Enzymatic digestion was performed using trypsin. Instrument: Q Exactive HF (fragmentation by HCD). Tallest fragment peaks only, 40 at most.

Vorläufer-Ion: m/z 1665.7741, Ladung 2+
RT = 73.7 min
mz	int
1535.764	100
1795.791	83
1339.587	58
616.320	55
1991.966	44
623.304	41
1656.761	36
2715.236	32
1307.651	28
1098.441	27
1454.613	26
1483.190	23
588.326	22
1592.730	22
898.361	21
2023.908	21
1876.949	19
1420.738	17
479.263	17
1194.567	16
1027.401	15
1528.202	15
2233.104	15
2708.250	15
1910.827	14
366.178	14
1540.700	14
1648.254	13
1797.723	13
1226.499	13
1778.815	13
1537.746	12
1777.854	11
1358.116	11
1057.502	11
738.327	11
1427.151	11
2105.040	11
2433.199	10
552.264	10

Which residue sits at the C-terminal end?
Residue: lysine (K).

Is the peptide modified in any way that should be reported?
Yes. Modification list: carbamidomethylation on C23.

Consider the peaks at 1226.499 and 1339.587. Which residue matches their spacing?
Gap 113.088: leucine or isoleucine (L/I), residue mass 113.084.

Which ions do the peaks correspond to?
366.178 (b_3), 479.263 (b_4), 552.264 (y_4), 588.326 (a_5), 616.320 (b_5), 623.304 (y_5), 738.327 (y_6), 898.361 (y_7), 1027.401 (y_8), 1057.502 (b_9), 1098.441 (y_9), 1194.567 (b_10), 1226.499 (y_10), 1307.651 (b_11), 1339.587 (y_11), 1358.116 (y_24 2+), 1420.738 (b_12), 1454.613 (y_12), 1483.190 (y_26 2+), 1528.202 (b_27 2+), 1535.764 (b_13), 1540.700 (y_27 2+), 1592.730 (b_28 2+), 1656.761 (precursor-H2O 2+), 1777.854 (b_16), 1795.791 (y_16), 1876.949 (b_17), 1910.827 (y_17), 1991.966 (b_18), 2023.908 (y_18), 2105.040 (b_19), 2233.104 (b_20), 2433.199 (b_22), 2708.250 (b_24), 2715.236 (y_24)

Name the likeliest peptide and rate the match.
HIDIHPENTHILDGNAVDLQAEC[Carbamidomethyl]DAFEEK [very high, 99%]

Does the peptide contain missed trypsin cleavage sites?
None present.

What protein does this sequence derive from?
Glucosamine-6-phosphate deaminase 1 (GNPDA1, P46926), residues 96 to 124.